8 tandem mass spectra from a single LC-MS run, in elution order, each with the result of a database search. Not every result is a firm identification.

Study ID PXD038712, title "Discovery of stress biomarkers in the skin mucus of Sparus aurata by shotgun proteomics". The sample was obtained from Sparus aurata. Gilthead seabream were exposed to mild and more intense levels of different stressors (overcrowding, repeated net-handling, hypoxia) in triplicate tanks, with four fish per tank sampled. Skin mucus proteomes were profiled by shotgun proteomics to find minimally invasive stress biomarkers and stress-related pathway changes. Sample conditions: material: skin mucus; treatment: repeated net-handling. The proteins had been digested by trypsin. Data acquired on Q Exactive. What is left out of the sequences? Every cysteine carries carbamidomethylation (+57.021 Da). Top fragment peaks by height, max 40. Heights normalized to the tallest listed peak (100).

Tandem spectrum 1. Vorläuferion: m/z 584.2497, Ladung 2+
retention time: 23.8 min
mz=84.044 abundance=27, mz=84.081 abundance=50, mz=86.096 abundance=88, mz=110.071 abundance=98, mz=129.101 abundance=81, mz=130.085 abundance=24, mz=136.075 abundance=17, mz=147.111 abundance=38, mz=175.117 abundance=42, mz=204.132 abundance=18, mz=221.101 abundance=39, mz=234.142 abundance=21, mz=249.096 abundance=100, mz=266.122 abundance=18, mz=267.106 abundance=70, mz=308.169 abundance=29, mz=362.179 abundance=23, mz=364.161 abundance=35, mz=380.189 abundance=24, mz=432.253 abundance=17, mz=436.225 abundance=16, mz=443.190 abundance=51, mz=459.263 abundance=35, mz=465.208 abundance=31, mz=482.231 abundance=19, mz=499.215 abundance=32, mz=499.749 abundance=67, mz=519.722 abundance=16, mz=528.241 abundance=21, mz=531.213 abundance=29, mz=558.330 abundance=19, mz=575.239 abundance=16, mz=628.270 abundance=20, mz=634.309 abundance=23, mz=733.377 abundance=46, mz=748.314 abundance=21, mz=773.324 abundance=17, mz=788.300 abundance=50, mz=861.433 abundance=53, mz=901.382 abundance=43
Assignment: EHLCYTCGK
Assignment confidence: 99%
Modified residues: only the fixed ones
Chemical formula: C48H74N14O16S2
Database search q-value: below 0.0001
Taxon: Sparus aurata
What each peak is: 84.044 (E-H2O immonium), 84.081 (K-NH3 immonium), 86.096 (L/I immonium), 110.071 (H immonium), 129.101 (y1-H2O), 130.085 (y1-NH3), 136.075 (Y immonium), 147.111 (y1), 204.132 (y2), 249.096 (b2-H2O), 267.106 (b2), 362.179 (b3-H2O), 364.161 (y3), 380.189 (b3), 465.208 (y4), 519.722 (y8++), 575.239 (precursor-H2O++), 628.270 (y5), 788.300 (y6), 901.382 (y7)

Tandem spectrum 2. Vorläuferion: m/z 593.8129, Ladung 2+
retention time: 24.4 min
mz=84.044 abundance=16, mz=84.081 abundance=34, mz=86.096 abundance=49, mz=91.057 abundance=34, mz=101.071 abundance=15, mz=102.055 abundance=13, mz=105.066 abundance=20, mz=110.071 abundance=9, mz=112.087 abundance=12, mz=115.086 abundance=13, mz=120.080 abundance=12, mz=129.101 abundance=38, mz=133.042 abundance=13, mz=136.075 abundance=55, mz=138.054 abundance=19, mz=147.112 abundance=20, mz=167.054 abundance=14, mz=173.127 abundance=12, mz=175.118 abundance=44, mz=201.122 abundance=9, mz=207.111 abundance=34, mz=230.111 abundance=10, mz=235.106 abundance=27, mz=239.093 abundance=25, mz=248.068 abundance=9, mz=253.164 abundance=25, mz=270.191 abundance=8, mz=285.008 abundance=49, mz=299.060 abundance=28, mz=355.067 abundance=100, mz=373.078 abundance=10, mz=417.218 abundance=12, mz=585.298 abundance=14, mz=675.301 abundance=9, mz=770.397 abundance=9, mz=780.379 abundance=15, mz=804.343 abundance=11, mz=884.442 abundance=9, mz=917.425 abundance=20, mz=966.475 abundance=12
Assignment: LRIEEENQR
Assignment confidence: 99%
Modified residues: none
Chemical formula: C48H83N17O18
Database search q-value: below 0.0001
Taxon: Sparus aurata
What each peak is: 84.044 (E-H2O immonium), 86.096 (L/I immonium), 101.071 (Q immonium), 102.055 (E immonium), 112.087 (R-NH3 immonium), 175.118 (y1), 253.164 (b2-NH3), 270.191 (b2), 417.218 (y3), 585.298 (precursor-NH3++), 675.301 (y5), 770.397 (b6), 804.343 (y6), 884.442 (b7), 917.425 (y7)

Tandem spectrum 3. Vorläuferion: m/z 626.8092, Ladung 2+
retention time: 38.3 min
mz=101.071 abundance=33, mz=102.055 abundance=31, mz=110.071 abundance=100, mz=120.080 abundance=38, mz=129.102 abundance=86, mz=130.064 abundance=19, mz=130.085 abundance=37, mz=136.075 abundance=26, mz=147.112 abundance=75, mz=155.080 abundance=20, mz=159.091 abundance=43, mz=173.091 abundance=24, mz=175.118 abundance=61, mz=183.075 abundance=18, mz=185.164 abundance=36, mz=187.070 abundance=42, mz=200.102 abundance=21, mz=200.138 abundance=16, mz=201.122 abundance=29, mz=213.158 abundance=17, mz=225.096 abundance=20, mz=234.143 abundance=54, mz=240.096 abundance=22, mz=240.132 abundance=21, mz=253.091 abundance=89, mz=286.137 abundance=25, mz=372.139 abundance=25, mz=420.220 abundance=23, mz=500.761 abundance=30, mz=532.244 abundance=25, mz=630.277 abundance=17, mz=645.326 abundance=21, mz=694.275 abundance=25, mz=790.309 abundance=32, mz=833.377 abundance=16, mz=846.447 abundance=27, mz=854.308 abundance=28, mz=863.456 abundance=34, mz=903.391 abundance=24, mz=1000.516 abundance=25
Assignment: DHHTTGLAWSK
Assignment confidence: 99%
Modified residues: none
Chemical formula: C55H81N17O17
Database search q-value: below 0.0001
Taxon: Sparus aurata
What each peak is: 110.071 (H immonium), 129.102 (y1-H2O), 130.085 (y1-NH3), 147.112 (y1), 159.091 (W immonium), 225.096 (a2), 234.143 (y2), 253.091 (b2), 372.139 (b3-H2O), 420.220 (y3), 500.761 (y9++), 833.377 (b8), 863.456 (y8), 1000.516 (y9)

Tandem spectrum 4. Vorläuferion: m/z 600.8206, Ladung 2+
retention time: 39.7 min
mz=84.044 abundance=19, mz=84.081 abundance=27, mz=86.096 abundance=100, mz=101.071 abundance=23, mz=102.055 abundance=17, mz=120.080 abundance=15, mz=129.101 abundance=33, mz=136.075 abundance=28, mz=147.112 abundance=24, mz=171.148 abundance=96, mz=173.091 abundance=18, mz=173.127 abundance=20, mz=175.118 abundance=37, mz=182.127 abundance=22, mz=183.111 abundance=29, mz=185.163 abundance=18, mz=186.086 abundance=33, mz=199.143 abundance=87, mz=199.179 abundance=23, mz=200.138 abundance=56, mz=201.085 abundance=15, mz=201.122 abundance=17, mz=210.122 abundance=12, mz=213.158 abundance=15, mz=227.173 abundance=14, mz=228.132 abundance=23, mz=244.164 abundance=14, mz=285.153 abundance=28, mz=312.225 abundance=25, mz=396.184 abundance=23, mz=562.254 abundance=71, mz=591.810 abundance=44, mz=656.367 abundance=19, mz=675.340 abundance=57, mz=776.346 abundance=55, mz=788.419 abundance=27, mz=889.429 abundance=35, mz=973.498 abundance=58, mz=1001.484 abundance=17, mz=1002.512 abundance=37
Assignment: QVGQILGSNER
Assignment confidence: 99%
Modified residues: none
Chemical formula: C49H85N17O18
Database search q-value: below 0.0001
Taxon: Sparus aurata
What each peak is: 84.044 (E-H2O immonium), 86.096 (L/I immonium), 101.071 (a1), 102.055 (E immonium), 175.118 (y1), 186.086 (internal GQ), 199.179 (internal IL-CO), 200.138 (a2), 210.122 (b2-H2O), 227.173 (internal IL), 228.132 (b2), 285.153 (b3), 396.184 (b4-NH3), 562.254 (y5), 591.810 (precursor-H2O++), 675.340 (y6), 788.419 (y7), 973.498 (y9)

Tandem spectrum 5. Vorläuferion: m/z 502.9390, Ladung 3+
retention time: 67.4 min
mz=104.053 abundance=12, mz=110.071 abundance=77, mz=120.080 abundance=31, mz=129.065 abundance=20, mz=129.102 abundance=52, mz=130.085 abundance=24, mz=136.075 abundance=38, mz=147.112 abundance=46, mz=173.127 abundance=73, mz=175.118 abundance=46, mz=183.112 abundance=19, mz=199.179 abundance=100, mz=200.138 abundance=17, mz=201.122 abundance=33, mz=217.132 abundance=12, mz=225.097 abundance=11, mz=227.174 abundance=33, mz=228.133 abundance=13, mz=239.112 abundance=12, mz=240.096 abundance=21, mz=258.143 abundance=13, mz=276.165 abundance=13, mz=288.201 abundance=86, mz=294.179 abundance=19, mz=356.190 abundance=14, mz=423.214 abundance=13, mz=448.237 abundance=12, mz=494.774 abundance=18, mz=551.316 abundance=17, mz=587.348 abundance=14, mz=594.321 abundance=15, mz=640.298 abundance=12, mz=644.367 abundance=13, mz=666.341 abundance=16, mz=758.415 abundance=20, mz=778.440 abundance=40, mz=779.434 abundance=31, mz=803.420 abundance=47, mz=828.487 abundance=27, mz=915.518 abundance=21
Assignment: QQILEHNLQDIR
Assignment confidence: 90%
Modified residues: none
Chemical formula: C64H107N21O21
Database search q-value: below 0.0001
What each peak is: 110.071 (H immonium), 175.118 (y1), 239.112 (b2-H2O), 240.096 (b2-NH3), 288.201 (y2), 356.190 (internal NLQ), 423.214 (b7-H2O++), 448.237 (y7++), 594.321 (b5-H2O), 644.367 (y5), 758.415 (y6)

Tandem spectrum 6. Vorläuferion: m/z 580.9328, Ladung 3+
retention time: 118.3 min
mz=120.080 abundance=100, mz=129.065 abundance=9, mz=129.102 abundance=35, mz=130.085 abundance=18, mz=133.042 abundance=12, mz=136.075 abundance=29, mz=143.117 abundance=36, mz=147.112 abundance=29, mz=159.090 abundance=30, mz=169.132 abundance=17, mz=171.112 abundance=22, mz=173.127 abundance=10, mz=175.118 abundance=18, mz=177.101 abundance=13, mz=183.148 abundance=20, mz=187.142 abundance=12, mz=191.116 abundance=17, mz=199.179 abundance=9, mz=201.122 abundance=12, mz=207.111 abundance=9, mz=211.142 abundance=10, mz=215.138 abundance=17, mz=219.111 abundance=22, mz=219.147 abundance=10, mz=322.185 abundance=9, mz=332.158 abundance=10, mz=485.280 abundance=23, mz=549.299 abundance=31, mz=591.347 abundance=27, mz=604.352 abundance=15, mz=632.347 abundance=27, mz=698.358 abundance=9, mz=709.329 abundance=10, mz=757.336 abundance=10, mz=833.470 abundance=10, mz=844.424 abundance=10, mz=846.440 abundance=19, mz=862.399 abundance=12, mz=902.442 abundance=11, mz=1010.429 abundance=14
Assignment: DCEECITLEPSFIK
Assignment confidence: 60%
What each peak is: 120.080 (F immonium), 129.102 (y1-H2O), 130.085 (y1-NH3), 133.042 (C(cam) immonium), 147.112 (y1), 332.158 (internal PSF), 591.347 (y5), 833.470 (y7)
Probable co-eluting peptide: RSIQFVDWCPTGFK [z=3] - 485.280 (b4), 549.299 (y5), 632.347 (b5), 709.329 (y6)

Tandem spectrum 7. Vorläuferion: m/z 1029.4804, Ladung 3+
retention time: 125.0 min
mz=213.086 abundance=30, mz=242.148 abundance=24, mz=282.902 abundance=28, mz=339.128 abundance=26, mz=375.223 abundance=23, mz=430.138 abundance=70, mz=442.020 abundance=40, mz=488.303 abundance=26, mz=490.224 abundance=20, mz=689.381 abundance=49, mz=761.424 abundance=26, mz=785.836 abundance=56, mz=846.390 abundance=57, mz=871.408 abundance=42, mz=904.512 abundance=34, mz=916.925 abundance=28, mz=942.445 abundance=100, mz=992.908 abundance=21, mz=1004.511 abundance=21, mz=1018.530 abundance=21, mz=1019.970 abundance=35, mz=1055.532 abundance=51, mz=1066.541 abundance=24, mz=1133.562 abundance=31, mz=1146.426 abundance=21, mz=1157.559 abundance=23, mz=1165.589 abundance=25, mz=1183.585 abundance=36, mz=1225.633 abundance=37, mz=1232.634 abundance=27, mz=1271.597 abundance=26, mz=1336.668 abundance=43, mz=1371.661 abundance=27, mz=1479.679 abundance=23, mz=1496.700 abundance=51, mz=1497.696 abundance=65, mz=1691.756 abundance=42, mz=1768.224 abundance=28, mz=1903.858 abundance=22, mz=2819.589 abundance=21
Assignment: YMPHTAAVAIQPDPDSCVENDSLSLLDK
Assignment confidence: 90%
Modified residues: only the fixed ones
Chemical formula: C132H208N34O47S2
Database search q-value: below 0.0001
Taxon: Sparus aurata
What each peak is: 242.148 (internal AAV), 375.223 (y3), 488.303 (y4), 846.390 (y15++), 871.408 (b8), 942.445 (b9), 1004.511 (y9), 1055.532 (b10), 1133.562 (y10), 1165.589 (b11-H2O), 1183.585 (b11), 1232.634 (y11), 1479.679 (y13), 1691.756 (y15), 1903.858 (y17)
Probable co-eluting peptide: QTCGLCGNFDTISNDLIK [z=2] - 689.381 (y6), 1018.530 (y9), 1336.668 (y12), 1496.700 (y13)

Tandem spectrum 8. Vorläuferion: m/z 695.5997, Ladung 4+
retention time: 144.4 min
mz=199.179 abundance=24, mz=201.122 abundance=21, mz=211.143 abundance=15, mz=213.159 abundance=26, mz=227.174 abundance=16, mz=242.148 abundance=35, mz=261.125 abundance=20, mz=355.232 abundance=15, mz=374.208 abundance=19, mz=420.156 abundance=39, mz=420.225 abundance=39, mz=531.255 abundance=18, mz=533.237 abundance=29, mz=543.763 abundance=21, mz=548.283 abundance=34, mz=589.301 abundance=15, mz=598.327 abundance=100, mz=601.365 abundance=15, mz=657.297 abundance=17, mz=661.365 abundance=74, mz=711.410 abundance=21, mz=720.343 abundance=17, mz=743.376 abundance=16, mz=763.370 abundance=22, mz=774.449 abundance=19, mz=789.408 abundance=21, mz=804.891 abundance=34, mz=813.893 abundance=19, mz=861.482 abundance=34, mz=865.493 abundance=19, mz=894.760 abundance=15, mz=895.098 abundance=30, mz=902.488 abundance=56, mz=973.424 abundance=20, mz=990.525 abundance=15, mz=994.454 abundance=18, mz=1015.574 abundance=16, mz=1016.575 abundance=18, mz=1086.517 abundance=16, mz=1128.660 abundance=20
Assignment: VLSFTHPTAFHSAETYESLLQCLK
Assignment confidence: 90%
Modified residues: only the fixed ones
Chemical formula: C126H191N31O38S
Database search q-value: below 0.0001
Taxon: Sparus aurata
What each peak is: 213.159 (b2), 355.232 (internal LLQ), 420.225 (y3), 531.255 (y4-NH3), 548.283 (y4), 661.365 (y5), 763.370 (b14++), 774.449 (y6), 804.891 (b15-H2O++), 813.893 (b15++), 861.482 (y7), 990.525 (y8), 994.454 (b18-H2O++)